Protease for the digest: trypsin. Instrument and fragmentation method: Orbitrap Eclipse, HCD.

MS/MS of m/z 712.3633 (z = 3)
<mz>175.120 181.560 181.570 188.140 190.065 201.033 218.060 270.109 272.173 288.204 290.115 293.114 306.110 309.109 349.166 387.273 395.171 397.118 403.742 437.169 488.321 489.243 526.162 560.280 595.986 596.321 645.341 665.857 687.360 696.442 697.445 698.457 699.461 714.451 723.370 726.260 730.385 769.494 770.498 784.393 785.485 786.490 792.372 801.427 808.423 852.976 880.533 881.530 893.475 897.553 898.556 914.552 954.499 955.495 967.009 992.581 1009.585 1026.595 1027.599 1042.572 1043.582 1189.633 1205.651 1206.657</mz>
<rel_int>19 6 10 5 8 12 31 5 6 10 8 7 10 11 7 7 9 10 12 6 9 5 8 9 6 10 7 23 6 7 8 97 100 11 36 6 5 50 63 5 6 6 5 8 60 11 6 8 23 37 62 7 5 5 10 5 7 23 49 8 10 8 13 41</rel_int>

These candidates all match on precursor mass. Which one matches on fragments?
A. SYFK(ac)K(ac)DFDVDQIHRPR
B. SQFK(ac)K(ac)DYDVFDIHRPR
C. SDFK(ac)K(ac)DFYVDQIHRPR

Answer: C
Match counts for b and y ions: 4 for A, 2 for B and 8 for C.

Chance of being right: 0.90
Ion assignments: 175.120 is y1 +R; 272.173 is y2 +P; 403.742 is y6²⁺; 665.857 is y10²⁺; 723.370 is y11²⁺ +D; 808.423 is y12²⁺ +K(ac); 893.475 is y13²⁺ +K(ac); 595.986 is y13³⁺; 967.009 is y14²⁺ +F; 596.321 is y13³⁺ isotope